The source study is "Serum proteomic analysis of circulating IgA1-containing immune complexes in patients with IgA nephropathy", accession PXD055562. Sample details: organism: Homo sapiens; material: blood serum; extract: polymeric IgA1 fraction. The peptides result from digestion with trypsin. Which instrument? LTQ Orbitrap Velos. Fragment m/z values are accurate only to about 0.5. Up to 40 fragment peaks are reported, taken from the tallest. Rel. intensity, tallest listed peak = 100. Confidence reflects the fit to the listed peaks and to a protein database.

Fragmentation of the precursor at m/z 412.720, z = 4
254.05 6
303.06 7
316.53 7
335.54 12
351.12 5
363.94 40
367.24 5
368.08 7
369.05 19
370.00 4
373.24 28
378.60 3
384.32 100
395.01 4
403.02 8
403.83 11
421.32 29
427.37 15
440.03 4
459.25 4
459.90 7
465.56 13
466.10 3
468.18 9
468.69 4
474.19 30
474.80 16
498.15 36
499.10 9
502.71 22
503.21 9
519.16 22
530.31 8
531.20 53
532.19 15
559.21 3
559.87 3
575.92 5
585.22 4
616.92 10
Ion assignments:
| m/z | ion |
|---|---|
| 303.06 | y2 +QR |
| 531.20 | y4 +DI |
| 468.18 | y8^2+ |
| 575.92 | y10^2+ +SK |
| 384.32 | y10^3+ |
| 427.37 | y11^3+ +E |
| 254.05 | b2 +RP |
| 369.05 | b3 +D |
| 498.15 | b4 +E |
| 585.22 | b5 +S |
| 474.19 | b8^2+ +KPH |
| 502.71 | b9^2+ +G |
| 559.21 | b10^2+ +I |
| 616.92 | b11^2+ +D |
| 370.00 | b3 M+1 |
| 499.10 | b4 M+1 |
First choice: RPDESKPHGIDIQR
Certainty: confident
Alternative assignments: -
PTMs: none
Calculated mass: 1646.8489 Da
Intensity explained: 56%
Bonds covered: 10 of 13
Observed mass: 1646.851 Da
Cleavage: one end was not made by the enzyme
Stretches of unproven order: R1-P2, P7-H8, Q13-R14